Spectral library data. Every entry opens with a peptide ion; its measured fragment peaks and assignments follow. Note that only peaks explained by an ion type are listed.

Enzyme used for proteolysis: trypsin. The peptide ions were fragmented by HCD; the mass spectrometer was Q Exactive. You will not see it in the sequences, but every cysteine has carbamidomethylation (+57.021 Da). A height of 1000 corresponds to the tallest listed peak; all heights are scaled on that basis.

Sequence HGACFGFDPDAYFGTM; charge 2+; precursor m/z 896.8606
892.340 1000 [b8]
1175.458 463 [b11]
213.087 395 [internal DP]
290.117 281 [y3-H2O]
284.125 268 [internal PDA]
251.106 245 [y2]
573.225 213 [b5]
777.314 203 [b7]
195.088 198 [b2]
1104.428 197 [b10]
630.249 190 [b6]
426.155 172 [b4]
328.114 160 [internal DPD]
437.182 136 [y4-H2O]
874.336 98 [b8-H2O]
248.114 96 [b3-H2O]
205.098 91 [internal FG]
749.320 81 [a7]
266.125 79 [b3]
306.145 68 [internal FGT]
1338.518 63 [b12]
233.097 60 [y2-H2O]
263.103 57 [internal FD]
185.092 55 [internal DP-CO]
Posterior probability: 99%

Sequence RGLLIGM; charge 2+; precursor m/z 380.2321
440.299 1000 [b4]
525.388 885 [a5]
412.304 777 [a4]
207.080 273 [y2]
327.215 216 [b3]
553.383 213 [b5]
610.405 196 [b6]
582.410 155 [a6]
299.220 106 [a3]
423.272 84 [b4-NH3]
197.104 72 [b2-NH3]
310.188 70 [b3-NH3]
189.070 32 [y2-H2O]
Posterior probability: 90%